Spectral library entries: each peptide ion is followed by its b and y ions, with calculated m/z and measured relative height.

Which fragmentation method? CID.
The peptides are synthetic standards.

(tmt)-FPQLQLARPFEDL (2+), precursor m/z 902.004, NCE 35
377.2386|20 (b1)
592.3611|10 (b8++)
602.3500|6 (b3)
620.2926|5 (y5)
713.8881|5 (y12++)
715.4340|5 (b4)
776.3937|4 (y6)
778.9430|19 (b11++)
836.4564|100 (b12++)
843.4926|8 (b5)
847.4308|6 (y7)
956.5767|5 (b6)
960.5149|5 (y8)
1027.6138|7 (b7)
1088.5735|5 (y9)
1183.7148|6 (b8)
1201.6576|6 (y10)
1329.7162|2 (y11)
1426.7689|52 (y12)
1427.8361|28 (b10)

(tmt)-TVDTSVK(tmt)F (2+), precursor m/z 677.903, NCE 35
331.2179|14 (b1)
430.2863|10 (b2)
523.3442|23 (y2)
545.3132|100 (b3)
595.3633|62 (b7++)
622.4125|8 (y3)
646.3609|13 (b4)
709.4446|12 (y4)
733.3929|9 (b5)
810.4922|89 (y5)
832.4614|12 (b6)
925.5192|23 (y6)
1024.5876|20 (y7)

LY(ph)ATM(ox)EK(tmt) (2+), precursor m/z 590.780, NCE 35
357.1210|71 (b2)
376.2757|52 (y1)
377.2043|12 (y4++)
412.7229|4 (y5++)
428.1581|42 (b3)
505.3183|63 (y2)
529.2058|29 (b4)
534.2377|9 (y6++)
652.3537|48 (y3)
676.2412|19 (b5)
753.4014|47 (y4)
805.2838|17 (b6)
824.4385|100 (y5)
1067.4681|1 (y6)

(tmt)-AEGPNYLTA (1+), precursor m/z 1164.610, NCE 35
430.2499|21 (b2)
487.2714|10 (b3)
584.3242|1 (b4)
678.3457|2 (y6)
698.3671|26 (b5)
735.3672|3 (y7)
861.4304|84 (b6)
864.4098|4 (y8)
974.5145|100 (b7)
1075.5621|52 (b8)

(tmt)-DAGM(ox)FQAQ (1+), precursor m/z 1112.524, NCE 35
345.1971|10 (b1)
416.2343|11 (b2)
473.2557|14 (b3)
620.2911|20 (b4)
767.3596|24 (b5)
768.3345|6 (y7)
895.4181|80 (b6)
966.4553|100 (b7)

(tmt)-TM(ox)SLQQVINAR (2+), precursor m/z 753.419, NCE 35
246.1561|7 (y2)
286.6794|11 (y5++)
331.2179|54 (b1)
360.1990|25 (y3)
414.7379|4 (y7++)
473.2831|100 (y4)
478.2533|14 (b2)
565.2853|36 (b3)
572.3515|100 (y5)
588.3137|4 (y10++)
678.3694|57 (b4)
700.4100|93 (y6)
806.4280|43 (b5)
828.4686|79 (y7)
934.4865|86 (b6)
941.5527|57 (y8)
1028.5847|71 (y9)
1033.5549|79 (b7)
1146.6390|68 (b8)
1175.6201|36 (y10)
1260.6819|25 (b9)
1331.7190|36 (b10)

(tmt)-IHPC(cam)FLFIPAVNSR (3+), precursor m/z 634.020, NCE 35
322.1797|8 (y6++)
343.2543|2 (b1)
369.2019|7 (b4++)
376.1939|2 (y3)
378.7218|2 (y7++)
442.7361|22 (b5++)
452.2560|2 (y8++)
475.2623|3 (y4)
480.3132|29 (b2)
499.2782|62 (b6++)
546.2994|3 (y5)
572.8124|100 (b7++)
643.3522|76 (y6)
710.8739|30 (y12++)
713.3994|1 (b10++)
737.3966|1 (b4)
756.4363|13 (y7)
779.4034|2 (y13++)
884.4650|1 (b5)
903.5047|16 (y8)
997.5491|1 (b6)
1016.5887|4 (y9)
1144.6174|2 (b7)
1163.6571|3 (y10)
1257.7015|3 (b8)